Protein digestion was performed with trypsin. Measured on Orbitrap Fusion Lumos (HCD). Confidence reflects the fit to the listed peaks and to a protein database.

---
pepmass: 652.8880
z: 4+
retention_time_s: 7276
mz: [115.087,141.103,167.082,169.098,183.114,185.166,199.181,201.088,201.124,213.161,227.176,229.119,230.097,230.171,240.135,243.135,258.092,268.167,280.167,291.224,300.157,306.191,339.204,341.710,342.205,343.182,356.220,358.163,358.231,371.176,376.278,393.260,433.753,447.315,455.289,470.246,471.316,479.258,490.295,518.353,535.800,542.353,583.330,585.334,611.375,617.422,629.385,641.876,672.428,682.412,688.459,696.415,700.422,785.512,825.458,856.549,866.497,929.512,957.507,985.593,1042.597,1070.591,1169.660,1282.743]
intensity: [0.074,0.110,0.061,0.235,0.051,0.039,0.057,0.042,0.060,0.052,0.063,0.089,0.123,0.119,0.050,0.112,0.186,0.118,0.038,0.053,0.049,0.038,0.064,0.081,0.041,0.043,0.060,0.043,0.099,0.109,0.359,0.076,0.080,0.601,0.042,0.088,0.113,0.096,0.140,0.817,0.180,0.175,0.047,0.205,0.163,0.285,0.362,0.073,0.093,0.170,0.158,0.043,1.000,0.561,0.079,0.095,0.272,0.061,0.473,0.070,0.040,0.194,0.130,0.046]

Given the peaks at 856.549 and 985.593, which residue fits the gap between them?
The gap comes to 129.044. The residue that fits is glutamate (E), residue mass 129.043.

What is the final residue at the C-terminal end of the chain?
K, lysine.

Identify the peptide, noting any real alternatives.
(tmt)-QLASAPC(cam)IVLLEVEAPAVAAK(tmt)
How sure: 0.99

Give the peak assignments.
376.28,y1
447.32,y2
518.35,y3
617.42,y4
688.46,y5
785.51,y6
393.26,y6++
856.55,y7
985.59,y8
358.23,b1
471.32,b2
542.35,b3
629.39,b4
700.42,b5
957.51,b7
1070.59,b8
1169.66,b9
1282.74,b10
611.38,b4-H2O
682.41,b5-H2O
672.43,a5
929.51,a7
1042.60,a8
141.10,int(AP-CO)
169.10,int(AP)
185.17,int(IV-CO)
199.18,int(LL-CO)
201.09,int(EA)
201.12,int(EV-CO)
213.16,int(IV)
227.18,int(LL)
229.12,int(EV)
230.10,int(PC(cam)-CO)
240.14,int(APA)
243.14,int(LE)
258.09,int(PC(cam))
268.17,int(PAV)
300.16,int(VEA)
339.20,int(APAV)
342.21,int(LEV)
356.22,int(LLE)
358.16,int(EVE)
371.18,int(PC(cam)I)
455.29,int(VLLE)
470.25,int(PC(cam)IV)
583.33,int(PC(cam)IVL)
696.42,int(PC(cam)IVLL)
230.17,cleaved tag

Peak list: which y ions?
y1, y2, y3, y4, y5, y6, y7 and y8.

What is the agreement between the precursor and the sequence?
Error in ppm: +5.9 (calculated m/z 652.8842).

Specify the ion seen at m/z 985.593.
For m/z 985.593, the assignment is y8: the last 8 residues (EAPAVAAK), charge 1+.